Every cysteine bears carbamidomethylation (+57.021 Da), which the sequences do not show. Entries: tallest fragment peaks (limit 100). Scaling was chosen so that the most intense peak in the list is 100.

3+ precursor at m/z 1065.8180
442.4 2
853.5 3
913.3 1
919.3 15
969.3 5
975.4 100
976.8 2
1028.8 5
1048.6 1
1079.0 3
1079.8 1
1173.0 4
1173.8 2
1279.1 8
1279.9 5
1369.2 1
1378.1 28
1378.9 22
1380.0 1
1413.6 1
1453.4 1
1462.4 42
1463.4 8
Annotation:
- y24²⁺, 1279.1
- y22²⁺, 1173.0
- y20²⁺, 1079.0
Candidate sequences: {"LCPAPTPDSTPGLSQGGETCQQGCPGRNPR": 0.60}

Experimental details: Experimental condition: run type: standard; material: synthetic tryptic peptide pool. The instrument in this experiment was Orbitrap Fusion ETD; ions were fragmented by CID. MS2 resolution: low (0.5 m/z tolerance). Material: synthetic peptides.